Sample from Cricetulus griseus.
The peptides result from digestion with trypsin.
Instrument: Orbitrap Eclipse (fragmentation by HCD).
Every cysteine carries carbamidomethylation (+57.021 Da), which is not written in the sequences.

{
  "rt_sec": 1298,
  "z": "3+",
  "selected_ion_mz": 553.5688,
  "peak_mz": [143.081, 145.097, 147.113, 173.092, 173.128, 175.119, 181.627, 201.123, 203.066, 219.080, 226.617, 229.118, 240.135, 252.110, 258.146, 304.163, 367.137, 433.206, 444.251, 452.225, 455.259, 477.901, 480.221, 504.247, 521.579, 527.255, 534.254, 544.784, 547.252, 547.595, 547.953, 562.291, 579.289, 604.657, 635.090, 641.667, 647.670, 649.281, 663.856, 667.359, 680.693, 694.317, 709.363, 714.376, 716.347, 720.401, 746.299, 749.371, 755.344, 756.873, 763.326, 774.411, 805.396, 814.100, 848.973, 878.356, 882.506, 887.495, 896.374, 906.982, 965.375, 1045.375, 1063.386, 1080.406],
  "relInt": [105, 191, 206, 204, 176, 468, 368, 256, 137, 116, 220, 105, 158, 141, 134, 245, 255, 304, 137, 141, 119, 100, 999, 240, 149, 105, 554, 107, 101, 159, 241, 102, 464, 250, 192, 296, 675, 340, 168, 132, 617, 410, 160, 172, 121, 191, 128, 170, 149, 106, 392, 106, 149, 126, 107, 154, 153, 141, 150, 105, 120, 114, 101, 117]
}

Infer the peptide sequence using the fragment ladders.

With m/z 553.5688 and charge 3+, the precursor has a neutral mass of 1657.685 Da.

Reading from the C-terminal end, the y series starts at water plus a proton (19.018):
y1 175.119: +156.101 = R
y2 304.163: +129.044 = E
y3 433.206: +129.043 = E
y4 534.254: +101.048 = T
y5 649.281: +115.027 = D
y6 763.326: +114.045 = N
y7 878.356: +115.030 = D
y8 965.375: +87.019 = S
y9 1080.406: +115.031 = D
From the last y ion to the intact peptide (MH+): 578.29 = a gap that this step does not resolve

b series | from N-terminus | start H+ (1.007):
b2 252.110: +251.103 = perhaps H + N (order unknown)
b3 367.137: +115.027 = D
b4 480.221: +113.084 = L/I
b5 579.289: +99.068 = V
b6 694.317: +115.028 = D
b8 896.374: +202.057 = perhaps D + S (order unknown)

From these steps alone: <251.103>DLVDSDNDTEER. Read L as L or I.

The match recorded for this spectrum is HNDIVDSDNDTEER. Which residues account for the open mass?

HN weighs 251.102, for the gap of 251.103.
Peptide mass: 1657.682 Da (calculated).

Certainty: 99%
Fragment assignments: y1 at 175.12, b2 at 252.11, y2 at 304.16, b3 at 367.14, y3 at 433.21, a4 at 452.23, b4 at 480.22, y4 at 534.25, b5 at 579.29, y5 at 649.28, b6 at 694.32, y6-17 at 746.30, y6 at 763.33, y7 at 878.36, b8 at 896.37, y8 at 965.38, y9-17 at 1063.39, y9 at 1080.41